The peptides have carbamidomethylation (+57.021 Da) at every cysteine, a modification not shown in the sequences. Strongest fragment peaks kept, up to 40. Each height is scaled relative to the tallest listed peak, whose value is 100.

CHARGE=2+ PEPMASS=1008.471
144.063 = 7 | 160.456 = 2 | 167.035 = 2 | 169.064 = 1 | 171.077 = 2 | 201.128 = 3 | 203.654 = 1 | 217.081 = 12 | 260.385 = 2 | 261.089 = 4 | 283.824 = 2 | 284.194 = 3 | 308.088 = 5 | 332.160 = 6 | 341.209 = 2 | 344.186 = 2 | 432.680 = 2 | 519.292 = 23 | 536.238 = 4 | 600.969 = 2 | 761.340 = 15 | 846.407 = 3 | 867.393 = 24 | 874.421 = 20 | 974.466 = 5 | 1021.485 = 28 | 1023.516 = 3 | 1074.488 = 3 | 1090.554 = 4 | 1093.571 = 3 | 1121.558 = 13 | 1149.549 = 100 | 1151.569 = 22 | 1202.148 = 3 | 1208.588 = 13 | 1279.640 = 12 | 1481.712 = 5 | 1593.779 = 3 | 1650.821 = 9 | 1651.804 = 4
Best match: FRCPEALFQPSFLGMES
Confidence: 90%
Not ruled out: -
Modified residues: only the fixed ones
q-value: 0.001
Stretches of unproven order: F1-A6, P10-F12, M15-S17
Matched peaks:
m/z 536.238: y5
m/z 867.393: y8
m/z 761.340: b6
m/z 874.421: b7
m/z 1021.485: b8
m/z 1149.549: b9
m/z 1593.779: b13
m/z 1650.821: b14
m/z 217.081: y2-H2O
m/z 1121.558: a9
m/z 261.089: internal ME
m/z 332.160: internal PSF

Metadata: Sample organism: Homo sapiens. Sample conditions: material: kidney glomeruli (laser-microdissected, FFPE biopsy); clinical group: minimal change disease. Protease used: trypsin. Instrument of acquisition: Q Exactive.